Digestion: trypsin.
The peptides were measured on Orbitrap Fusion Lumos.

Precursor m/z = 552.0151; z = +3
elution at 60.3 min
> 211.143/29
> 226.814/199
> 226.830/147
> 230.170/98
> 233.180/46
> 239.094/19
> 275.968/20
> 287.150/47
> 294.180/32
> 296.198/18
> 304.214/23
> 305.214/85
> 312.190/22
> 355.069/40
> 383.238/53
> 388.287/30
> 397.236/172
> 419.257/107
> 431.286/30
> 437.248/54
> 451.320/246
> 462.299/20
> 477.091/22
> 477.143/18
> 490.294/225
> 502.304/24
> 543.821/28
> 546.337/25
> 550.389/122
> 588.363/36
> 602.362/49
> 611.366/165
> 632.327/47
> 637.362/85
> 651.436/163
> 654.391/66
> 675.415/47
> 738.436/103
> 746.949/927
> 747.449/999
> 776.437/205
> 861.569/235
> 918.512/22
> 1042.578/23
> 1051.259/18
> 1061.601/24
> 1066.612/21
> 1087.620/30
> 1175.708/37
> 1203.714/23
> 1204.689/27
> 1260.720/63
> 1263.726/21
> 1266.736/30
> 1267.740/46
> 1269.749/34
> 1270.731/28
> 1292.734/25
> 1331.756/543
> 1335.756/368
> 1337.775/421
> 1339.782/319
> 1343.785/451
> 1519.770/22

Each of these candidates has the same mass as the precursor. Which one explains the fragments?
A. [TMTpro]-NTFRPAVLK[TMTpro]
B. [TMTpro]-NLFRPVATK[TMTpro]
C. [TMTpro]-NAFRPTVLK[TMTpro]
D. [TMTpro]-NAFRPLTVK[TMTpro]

D ([TMTpro]-NAFRPLTVK[TMTpro]). The matched b and y ions number 4 for A, 4 for B, 9 for C and 12 for D.

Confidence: high
Assigned peaks: 294.180 is PLT-H2O internal; 305.214 is whole tag; 312.190 is PLT internal; 397.236 is b4++; 419.257 is b1+; 431.286 is y5++; 437.248 is b5-NH3++; 451.320 is y1+; 462.299 is a2+; 490.294 is b2+; 502.304 is b6++; 543.821 is b7-H2O++; 546.337 is prec-NH3+++; 550.389 is y2+; 602.362 is b8++; 637.362 is b3+; 651.436 is y3+; 776.437 is b4-NH3+; 861.569 is y5+; 1087.620 is b7-NH3+; 1203.714 is b8+